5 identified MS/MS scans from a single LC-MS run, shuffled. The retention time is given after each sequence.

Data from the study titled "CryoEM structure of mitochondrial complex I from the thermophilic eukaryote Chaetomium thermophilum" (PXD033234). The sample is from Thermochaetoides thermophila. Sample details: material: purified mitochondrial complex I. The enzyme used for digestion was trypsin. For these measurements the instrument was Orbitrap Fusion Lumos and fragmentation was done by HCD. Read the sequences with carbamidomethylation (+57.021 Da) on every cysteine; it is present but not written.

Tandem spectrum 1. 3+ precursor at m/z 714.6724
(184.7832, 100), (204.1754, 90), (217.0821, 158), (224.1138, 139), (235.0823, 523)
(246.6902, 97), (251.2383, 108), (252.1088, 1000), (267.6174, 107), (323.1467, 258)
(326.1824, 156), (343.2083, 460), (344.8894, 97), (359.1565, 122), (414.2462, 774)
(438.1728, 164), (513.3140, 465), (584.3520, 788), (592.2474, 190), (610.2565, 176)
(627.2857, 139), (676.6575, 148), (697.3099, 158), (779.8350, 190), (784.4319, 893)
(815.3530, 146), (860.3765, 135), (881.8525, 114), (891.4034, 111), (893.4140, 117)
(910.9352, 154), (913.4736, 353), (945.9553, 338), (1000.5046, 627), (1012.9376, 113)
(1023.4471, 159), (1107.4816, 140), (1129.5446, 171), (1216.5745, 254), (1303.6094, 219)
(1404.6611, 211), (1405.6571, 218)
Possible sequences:
1. NHADATKTSSESEAEAVAPAR: near certain
Peak labels:
int SE: 217.0821
a2: 224.1138
b2-NH3: 235.0823
b2: 252.1088
b3: 323.1467
y3-NH3: 326.1824
y3: 343.2083
int ADAT: 359.1565
y4: 414.2462
b4: 438.1728
y5: 513.3140
y6: 584.3520
b6-H2O: 592.2474
b6: 610.2565
y20^3: 676.6575
b15^2: 779.8350
y8: 784.4319
b16^2: 815.3530
b18-H2O^2: 891.4034
y9: 913.4736
y19^2: 945.9553
y10: 1000.5046
y11: 1129.5446
y12: 1216.5745
y13: 1303.6094
y14: 1404.6611
y14+i: 1405.6571
RT: 23.1 min

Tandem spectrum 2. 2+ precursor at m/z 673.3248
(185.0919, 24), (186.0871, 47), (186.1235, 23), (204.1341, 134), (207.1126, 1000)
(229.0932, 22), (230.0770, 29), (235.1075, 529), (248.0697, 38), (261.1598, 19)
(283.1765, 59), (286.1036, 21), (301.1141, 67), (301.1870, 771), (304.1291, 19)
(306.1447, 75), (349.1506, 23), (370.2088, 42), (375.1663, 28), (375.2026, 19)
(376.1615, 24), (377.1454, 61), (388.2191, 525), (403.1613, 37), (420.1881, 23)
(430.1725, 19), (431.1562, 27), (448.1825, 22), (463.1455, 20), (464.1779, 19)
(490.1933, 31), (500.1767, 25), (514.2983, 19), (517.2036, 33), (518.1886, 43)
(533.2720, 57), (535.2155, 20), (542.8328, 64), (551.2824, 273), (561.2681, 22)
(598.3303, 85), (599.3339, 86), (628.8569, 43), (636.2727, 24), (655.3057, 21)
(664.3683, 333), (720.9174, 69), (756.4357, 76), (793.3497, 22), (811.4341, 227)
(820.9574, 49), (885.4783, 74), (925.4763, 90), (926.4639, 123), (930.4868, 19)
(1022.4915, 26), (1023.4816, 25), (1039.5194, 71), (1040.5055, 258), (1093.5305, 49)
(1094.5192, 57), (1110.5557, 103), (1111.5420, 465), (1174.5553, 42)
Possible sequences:
1. AYANN[Deamidated]FLYSPGK: near certain
Peak labels:
int SP: 185.0919
int AN: 186.0871
y2-H2O: 186.1235
y2: 204.1341
a2: 207.1126
int NN[Deamidated]: 230.0770
b2: 235.1075
int FL: 261.1598
y3-H2O: 283.1765
int ANN[Deamidated]: 301.1141
y3: 301.1870
b3: 306.1447
int YAN: 349.1506
y4-H2O: 370.2088
int NN[Deamidated]F: 377.1454
y4: 388.2191
b4-NH3: 403.1613
b4: 420.1881
int ANN[Deamidated]F: 448.1825
int YANN[Deamidated]: 464.1779
b5-H2O: 517.2036
b5-NH3: 518.1886
y5-H2O: 533.2720
b5: 535.2155
y5: 551.2824
y6: 664.3683
y7: 811.4341
y8: 926.4639
y9-H2O: 1022.4915
y9-NH3: 1023.4816
y9: 1040.5055
y10-H2O: 1093.5305
y10-NH3: 1094.5192
y10: 1111.5420
RT: 36.9 min

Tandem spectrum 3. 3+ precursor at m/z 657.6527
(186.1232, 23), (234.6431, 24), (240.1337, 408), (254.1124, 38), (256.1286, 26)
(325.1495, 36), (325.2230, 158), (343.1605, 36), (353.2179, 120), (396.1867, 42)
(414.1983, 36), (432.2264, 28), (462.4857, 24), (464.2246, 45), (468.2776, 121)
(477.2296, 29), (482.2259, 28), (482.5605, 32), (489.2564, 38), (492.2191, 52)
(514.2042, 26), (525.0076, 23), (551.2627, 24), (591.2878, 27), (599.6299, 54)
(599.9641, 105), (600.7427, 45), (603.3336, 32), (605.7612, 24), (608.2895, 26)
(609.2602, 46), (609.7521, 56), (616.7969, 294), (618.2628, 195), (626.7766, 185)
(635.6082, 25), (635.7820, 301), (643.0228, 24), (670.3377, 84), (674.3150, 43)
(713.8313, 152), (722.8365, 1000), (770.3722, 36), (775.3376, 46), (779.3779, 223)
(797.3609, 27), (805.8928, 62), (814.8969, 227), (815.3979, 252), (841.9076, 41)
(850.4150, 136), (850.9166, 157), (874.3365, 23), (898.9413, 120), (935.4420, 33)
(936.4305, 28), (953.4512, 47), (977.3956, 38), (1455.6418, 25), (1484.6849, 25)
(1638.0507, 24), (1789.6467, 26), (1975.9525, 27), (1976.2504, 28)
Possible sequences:
1. SSPAALPDAAHPADSDHRR: near certain
Peak labels:
y3^2: 234.6431
int PAA: 240.1337
b3-H2O: 254.1124
int SPA: 256.1286
b4-H2O: 325.1495
b4: 343.1605
int PAAL: 353.2179
b5-H2O: 396.1867
b5: 414.1983
y3: 468.2776
y8^2: 477.2296
int PDAAH: 492.2191
y17^3: 599.6299
y17^3+i: 599.9641
y11-NH3^2: 608.2895
y11^2: 616.7969
y5: 670.3377
y12^2: 674.3150
y13-H2O^2: 713.8313
y13^2: 722.8365
y14-H2O^2: 770.3722
y14^2: 779.3779
y15-H2O^2: 805.8928
y15^2: 814.8969
y15^2+i: 815.3979
y16-NH3^2: 841.9076
y16^2: 850.4150
y16^2+i: 850.9166
y17^2: 898.9413
y8-H2O: 935.4420
y8-NH3: 936.4305
y8: 953.4512
RT: 23.6 min

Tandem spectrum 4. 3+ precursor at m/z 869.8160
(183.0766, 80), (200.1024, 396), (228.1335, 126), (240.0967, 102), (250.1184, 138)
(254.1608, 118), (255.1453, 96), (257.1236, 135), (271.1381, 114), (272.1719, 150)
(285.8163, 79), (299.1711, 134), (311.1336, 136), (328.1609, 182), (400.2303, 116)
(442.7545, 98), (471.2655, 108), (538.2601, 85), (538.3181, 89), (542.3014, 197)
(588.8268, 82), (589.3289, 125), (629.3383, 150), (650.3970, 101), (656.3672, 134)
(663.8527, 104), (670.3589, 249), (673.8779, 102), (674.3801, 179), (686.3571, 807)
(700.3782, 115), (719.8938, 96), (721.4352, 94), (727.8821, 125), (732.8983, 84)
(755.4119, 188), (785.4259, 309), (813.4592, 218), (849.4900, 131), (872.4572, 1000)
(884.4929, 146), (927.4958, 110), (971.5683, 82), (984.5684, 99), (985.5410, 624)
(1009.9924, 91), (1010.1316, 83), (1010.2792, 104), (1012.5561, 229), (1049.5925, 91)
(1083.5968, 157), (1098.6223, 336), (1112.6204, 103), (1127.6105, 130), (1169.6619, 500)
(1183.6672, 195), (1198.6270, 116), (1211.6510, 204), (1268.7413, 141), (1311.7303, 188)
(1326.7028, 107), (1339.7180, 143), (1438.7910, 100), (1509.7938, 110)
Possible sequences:
1. YPRPSVIAQAQQVALLSVGSAAQPR: near certain
Peak labels:
int AQ: 200.1024
int QV: 228.1335
y2-H2O: 254.1608
y2-NH3: 255.1453
int QQ: 257.1236
int AQA: 271.1381
y2: 272.1719
int QVA: 299.1711
int QAQ: 328.1609
y3: 400.2303
b8^2: 442.7545
y4: 471.2655
y5: 542.3014
y6: 629.3383
int PRPSVI: 650.3970
b12^2: 670.3589
y7: 686.3571
b6: 700.3782
b13^2: 719.8938
b14^2: 755.4119
y8: 785.4259
b7: 813.4592
y9: 872.4572
b8: 884.4929
a9: 984.5684
y10: 985.5410
b9: 1012.5561
b10: 1083.5968
y11: 1098.6223
y12: 1169.6619
b11: 1211.6510
y13: 1268.7413
b12: 1339.7180
b13: 1438.7910
RT: 44.4 min

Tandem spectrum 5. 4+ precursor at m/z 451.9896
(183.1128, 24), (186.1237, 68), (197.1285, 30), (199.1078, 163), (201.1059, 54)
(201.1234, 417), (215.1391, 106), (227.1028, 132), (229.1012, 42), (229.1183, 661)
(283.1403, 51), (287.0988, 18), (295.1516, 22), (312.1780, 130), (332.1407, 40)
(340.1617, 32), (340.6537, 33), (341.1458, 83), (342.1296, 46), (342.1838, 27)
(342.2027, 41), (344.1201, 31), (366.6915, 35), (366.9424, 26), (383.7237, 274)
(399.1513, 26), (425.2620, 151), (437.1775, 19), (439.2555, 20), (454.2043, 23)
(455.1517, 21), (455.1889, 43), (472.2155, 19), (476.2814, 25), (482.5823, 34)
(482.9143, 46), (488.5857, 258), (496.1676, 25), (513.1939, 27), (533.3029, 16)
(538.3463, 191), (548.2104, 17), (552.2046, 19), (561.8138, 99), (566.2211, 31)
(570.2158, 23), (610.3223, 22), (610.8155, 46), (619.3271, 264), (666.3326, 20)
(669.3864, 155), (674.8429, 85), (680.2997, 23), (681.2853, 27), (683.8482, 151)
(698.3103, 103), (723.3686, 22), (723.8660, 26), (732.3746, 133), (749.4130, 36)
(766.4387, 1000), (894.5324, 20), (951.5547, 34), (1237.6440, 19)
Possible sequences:
1. VEIPEN[Deamidated]GNGKPMLIHR: near certain
Peak labels:
int GK: 186.1237
int PE-CO: 199.1078
int PM-CO: 201.1059
a2: 201.1234
int PE: 227.1028
int PM: 229.1012
b2: 229.1183
int N[Deamidated]GN: 287.0988
y2-NH3: 295.1516
y2: 312.1780
int PEN[Deamidated]: 342.1296
int PML: 342.1838
b3: 342.2027
int N[Deamidated]GNG: 344.1201
y13^4: 366.6915
y13^4+i: 366.9424
y6^2: 383.7237
int PEN[Deamidated]G: 399.1513
y3: 425.2620
b4: 439.2555
y8^2: 476.2814
y13^3: 488.5857
int PEN[Deamidated]GN: 513.1939
y9^2: 533.3029
y4: 538.3463
y10^2: 561.8138
int PEN[Deamidated]GNG: 570.2158
y11-NH3^2: 610.8155
y11^2: 619.3271
y5: 669.3864
y12-H2O^2: 674.8429
y12^2: 683.8482
y13-H2O^2: 723.3686
y13-NH3^2: 723.8660
y13^2: 732.3746
y6-NH3: 749.4130
y6: 766.4387
y7: 894.5324
y8: 951.5547
y11: 1237.6440
RT: 31.4 min